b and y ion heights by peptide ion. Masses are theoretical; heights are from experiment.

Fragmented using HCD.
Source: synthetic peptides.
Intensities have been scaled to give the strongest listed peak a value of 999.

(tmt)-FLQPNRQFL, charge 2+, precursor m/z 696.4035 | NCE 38
[132.102, 40] "y1"
[279.170, 80] "y2"
[377.239, 549] "b1"
[407.229, 10] "y3"
[490.323, 450] "b2"
[493.293, 340] "b6(2+)"
[557.322, 160] "b7(2+)"
[563.330, 50] "y4"
[618.381, 999] "b3"
[630.856, 120] "b8(2+)"
[677.373, 40] "y5"
[774.426, 450] "y6"
[829.477, 110] "b5"
[902.484, 160] "y7"
[985.578, 30] "b6"
[1015.568, 300] "y8"

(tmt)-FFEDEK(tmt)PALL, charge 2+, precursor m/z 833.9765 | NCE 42
[245.186, 90] "y2"
[316.223, 30] "y3"
[377.239, 749] "b1"
[413.276, 70] "y4"
[524.307, 240] "b2"
[627.842, 270] "b6(2+)"
[653.350, 280] "b3"
[676.369, 140] "b7(2+)"
[711.887, 200] "b8(2+)"
[768.377, 999] "b4"
[770.534, 190] "y5"
[897.419, 410] "b5"
[899.576, 110] "y6"
[1014.603, 40] "y7"

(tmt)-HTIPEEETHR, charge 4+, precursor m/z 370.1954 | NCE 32
[156.593, 100] "y2(2+)"
[175.119, 789] "y1"
[184.118, 320] "b1(2+)"
[207.116, 140] "y3(2+)"
[234.642, 360] "b2(2+)"
[299.807, 240] "y7(3+)"
[312.178, 320] "y2"
[367.229, 999] "b1"
[413.226, 450] "y3"
[449.207, 539] "y7(2+)"
[468.277, 989] "b2"
[542.268, 390] "y4"
[581.361, 310] "b3"
[671.311, 839] "y5"
[800.353, 929] "y6"

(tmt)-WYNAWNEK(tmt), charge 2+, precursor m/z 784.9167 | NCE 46
[376.276, 579] "y1"
[416.250, 999] "b1"
[505.318, 190] "y2"
[579.313, 410] "b2"
[619.361, 260] "y3"
[693.356, 739] "b3"
[764.393, 230] "b4"
[805.441, 70] "y4"
[876.478, 60] "y5"
[950.472, 40] "b5"

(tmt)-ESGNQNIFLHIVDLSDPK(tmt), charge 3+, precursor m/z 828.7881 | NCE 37
[359.213, 30] "b1"
[376.276, 60] "y1"
[446.245, 20] "b2"
[473.328, 999] "y2"
[503.266, 20] "b3"
[588.355, 30] "y3"
[617.309, 40] "b4"
[626.859, 10] "y9(2+)"
[675.387, 40] "y4"
[685.357, 140] "b10(2+)"
[741.899, 40] "b11(2+)"
[745.368, 50] "b5"
[788.472, 50] "y5"
[791.433, 20] "b12(2+)"
[848.946, 50] "b13(2+)"
[859.411, 170] "b6"
[903.498, 50] "y6"
[972.495, 110] "b7"
[1002.567, 70] "y7"
[1006.518, 10] "b16(2+)"
[1115.651, 30] "y8"
[1119.563, 100] "b8"
[1232.647, 110] "b9"
[1252.710, 10] "y9"

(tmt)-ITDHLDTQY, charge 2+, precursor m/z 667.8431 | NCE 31
[182.081, 20] "y1"
[310.140, 60] "y2"
[343.254, 40] "b1"
[348.698, 470] "b4(2+)"
[405.240, 150] "b5(2+)"
[411.187, 30] "y3"
[444.302, 30] "b2"
[462.753, 999] "b6(2+)"
[513.277, 330] "b7(2+)"
[559.329, 529] "b3"
[577.306, 280] "b8(2+)"
[696.388, 519] "b4"
[776.357, 10] "y6"
[809.472, 170] "b5"
[924.499, 230] "b6"
[1025.547, 60] "b7"

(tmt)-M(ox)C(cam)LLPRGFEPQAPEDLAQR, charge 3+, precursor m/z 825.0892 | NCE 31
[175.119, 333] "y1"
[487.299, 999] "y4"
[675.349, 666] "b9(2+)"
[763.404, 166] "b4"
[823.423, 166] "b12(2+)"
[828.421, 333] "y7"
[993.984, 666] "b15(2+)"
[1049.031, 166] "y18(2+)"
[1124.569, 833] "y10"